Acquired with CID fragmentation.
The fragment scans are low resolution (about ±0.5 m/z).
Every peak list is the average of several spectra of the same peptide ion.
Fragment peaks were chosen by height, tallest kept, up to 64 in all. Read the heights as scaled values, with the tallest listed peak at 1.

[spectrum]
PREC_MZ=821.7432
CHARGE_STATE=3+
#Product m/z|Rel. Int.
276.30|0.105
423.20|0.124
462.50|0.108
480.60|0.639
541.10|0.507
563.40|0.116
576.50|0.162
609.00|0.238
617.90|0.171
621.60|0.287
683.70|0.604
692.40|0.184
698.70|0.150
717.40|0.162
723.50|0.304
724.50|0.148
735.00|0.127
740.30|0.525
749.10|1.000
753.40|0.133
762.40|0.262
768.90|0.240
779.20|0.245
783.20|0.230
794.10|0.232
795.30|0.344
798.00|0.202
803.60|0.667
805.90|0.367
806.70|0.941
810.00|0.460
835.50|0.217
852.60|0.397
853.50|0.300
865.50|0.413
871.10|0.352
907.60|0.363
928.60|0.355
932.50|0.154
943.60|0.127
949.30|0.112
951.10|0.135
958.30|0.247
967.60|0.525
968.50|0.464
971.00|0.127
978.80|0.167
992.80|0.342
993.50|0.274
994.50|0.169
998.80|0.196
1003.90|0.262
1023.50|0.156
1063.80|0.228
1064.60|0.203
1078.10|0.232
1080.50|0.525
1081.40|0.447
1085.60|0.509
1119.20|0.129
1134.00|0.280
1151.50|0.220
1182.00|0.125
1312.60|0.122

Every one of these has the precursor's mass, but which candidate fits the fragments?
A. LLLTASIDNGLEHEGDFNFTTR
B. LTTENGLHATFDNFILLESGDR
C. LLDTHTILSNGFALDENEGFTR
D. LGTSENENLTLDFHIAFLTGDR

Which one? C, LLDTHTILSNGFALDENEGFTR. The b and y ion matches total 5 for A, 2 for B, 24 for C and 4 for D.

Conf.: very strong, 99%
Identified fragments: 276.30 -> y2; 423.20 -> y3; 480.60 -> y4; 723.50 -> y6; 852.60 -> y7; 967.60 -> y8; 1080.50 -> y9; 541.10 -> y9++; 1151.50 -> y10; 576.50 -> y10++; 779.20 -> y14++; 1119.20 -> y20++; 907.60 -> b8; 692.40 -> b13++; 749.10 -> b14++; 806.70 -> b15++; 871.10 -> b16++; 992.80 -> b18++; 683.70 -> b13-H2O++; 835.50 -> y15++ or y7-NH3; 724.50 -> y6 M+1; 1081.40 -> y9 M+1